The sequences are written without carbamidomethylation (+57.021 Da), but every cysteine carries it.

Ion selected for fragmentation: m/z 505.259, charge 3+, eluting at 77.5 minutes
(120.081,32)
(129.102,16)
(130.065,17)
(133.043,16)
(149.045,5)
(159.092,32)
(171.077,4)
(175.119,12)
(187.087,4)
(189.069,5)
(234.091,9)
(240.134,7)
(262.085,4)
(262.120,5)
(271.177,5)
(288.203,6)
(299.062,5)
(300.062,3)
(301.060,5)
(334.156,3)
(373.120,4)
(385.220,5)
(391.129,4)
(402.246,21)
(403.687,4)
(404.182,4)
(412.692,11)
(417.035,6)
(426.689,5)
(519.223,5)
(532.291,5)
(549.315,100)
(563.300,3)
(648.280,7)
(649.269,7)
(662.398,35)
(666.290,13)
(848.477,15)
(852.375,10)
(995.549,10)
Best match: CTEKFWIFNLR (prob. 0.99)
Formula: C71H104N18O17S
Explained intensity: 79%
From protein: Sushi domain-containing protein (A0A8C4NNZ1)
Location: 301-311
Taxon: Dicentrarchus labrax
Precursor neutral mass: 1512.755 Da
Order not fixed by the main ion series: C1-T2
Annotated peaks:
ion	m/z
F immonium	120.081
a(1)	133.043
W immonium	159.092
y(1)	175.119
a(2)	234.091
b(2)	262.085
int. FN	262.120
y(2)-NH3	271.177
y(2)	288.203
int. FW	334.156
b(3)-H2O	373.120
y(3)-NH3	385.220
b(3)	391.129
y(3)	402.246
b(6)++	426.689
b(4)	519.223
y(4)-NH3	532.291
y(4)	549.315
b(5)-H2O	648.280
b(5)-NH3	649.269
y(5)	662.398
b(5)	666.290
y(6)	848.477
b(6)	852.375
y(7)	995.549

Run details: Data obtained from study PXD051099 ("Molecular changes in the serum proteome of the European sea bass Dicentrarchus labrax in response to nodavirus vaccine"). In terms of species, the sample is from Dicentrarchus labrax. The sample: material: blood serum. Digestion protease: trypsin. MS instrument: Orbitrap Exploris 480.